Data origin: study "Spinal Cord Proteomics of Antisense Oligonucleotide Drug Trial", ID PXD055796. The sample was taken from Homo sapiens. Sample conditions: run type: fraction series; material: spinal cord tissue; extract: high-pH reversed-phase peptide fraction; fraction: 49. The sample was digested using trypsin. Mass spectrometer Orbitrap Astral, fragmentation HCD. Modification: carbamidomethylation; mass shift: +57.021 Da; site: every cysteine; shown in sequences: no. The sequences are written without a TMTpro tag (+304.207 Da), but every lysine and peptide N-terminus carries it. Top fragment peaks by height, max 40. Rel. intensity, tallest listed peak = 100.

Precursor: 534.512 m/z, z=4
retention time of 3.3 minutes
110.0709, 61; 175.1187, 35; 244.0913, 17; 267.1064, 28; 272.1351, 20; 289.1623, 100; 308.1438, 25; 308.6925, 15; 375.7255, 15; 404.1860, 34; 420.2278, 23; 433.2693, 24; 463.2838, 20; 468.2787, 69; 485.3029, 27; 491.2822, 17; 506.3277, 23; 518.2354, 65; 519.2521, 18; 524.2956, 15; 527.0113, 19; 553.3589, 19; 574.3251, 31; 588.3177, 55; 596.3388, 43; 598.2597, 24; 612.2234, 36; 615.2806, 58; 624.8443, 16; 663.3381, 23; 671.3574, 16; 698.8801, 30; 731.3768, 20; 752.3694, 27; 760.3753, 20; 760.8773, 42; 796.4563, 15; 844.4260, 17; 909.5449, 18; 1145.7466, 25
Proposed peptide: YQLSIHETEDPNDNR [0.99]
Modifications: only the fixed ones
Molecular formula: C84[13C]7H140N24[15N]2O33
Calculated mass: 2134.0252 Da
Intensity explained: 60%
Backbone bonds with an ion: 10 of 14
Source protein: Sodium/potassium-transporting ATPase subunit alpha-3 (ATP1A3, P13637)
Location: 478-492
Observed mass: 2134.019 Da
Stretches of unproven order: L3-S4, H6-E7, T8-D10
Fragment annotation: 110.0709 immonium H; 175.1187 y1; 267.1064 internal-HE; 272.1351 y2-NH3; 289.1623 y2; 308.1438 y5(2+); 404.1860 y3; 468.2787 b1; 518.2354 y4; 588.3177 b7(2+); 596.3388 b2; 598.2597 y5-NH3; 615.2806 y5; 752.3694 b10-NH3(2+); 760.8773 b10(2+); 796.4563 b4; 909.5449 b5